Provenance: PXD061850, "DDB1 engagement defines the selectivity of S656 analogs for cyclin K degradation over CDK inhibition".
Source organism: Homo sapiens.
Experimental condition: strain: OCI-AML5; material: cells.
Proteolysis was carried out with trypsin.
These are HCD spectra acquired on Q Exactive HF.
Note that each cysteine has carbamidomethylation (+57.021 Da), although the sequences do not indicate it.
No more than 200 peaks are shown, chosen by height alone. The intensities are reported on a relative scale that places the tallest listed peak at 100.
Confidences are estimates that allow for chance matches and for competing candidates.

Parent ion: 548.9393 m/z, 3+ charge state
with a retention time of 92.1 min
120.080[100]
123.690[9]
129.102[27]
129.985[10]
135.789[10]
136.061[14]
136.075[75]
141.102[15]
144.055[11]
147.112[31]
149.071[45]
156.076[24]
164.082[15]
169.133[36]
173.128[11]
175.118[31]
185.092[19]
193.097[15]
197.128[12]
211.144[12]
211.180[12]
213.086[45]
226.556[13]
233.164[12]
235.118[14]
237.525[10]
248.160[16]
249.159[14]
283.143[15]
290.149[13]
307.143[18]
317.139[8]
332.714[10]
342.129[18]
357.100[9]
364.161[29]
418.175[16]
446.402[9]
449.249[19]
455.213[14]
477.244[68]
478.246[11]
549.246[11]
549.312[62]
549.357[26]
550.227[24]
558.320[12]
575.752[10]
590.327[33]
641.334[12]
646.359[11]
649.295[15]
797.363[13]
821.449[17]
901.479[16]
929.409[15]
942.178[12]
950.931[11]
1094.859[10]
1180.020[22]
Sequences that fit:
#1 [+26.0157]-HAELIASTFVDQCK | 90%
Theoretical neutral mass: 1643.7977 Da
Mass error: -1.0 ppm
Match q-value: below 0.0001
Taxon: Homo sapiens
Neutral mass: 1643.796 Da
Residues the ladder does not order: A6-F9, V10-Q12
Peaks accounted for: 120.080 immonium F, 477.244 b4, 590.327 b5, 147.112 y1, 364.161 b3, 129.102 y1-H2O, 449.249 a4, 307.143 y2, 418.175 y3-NH3, 164.082 b1, 649.295 y5, 235.118 b2, 641.334 y11^2, 478.246 b4+i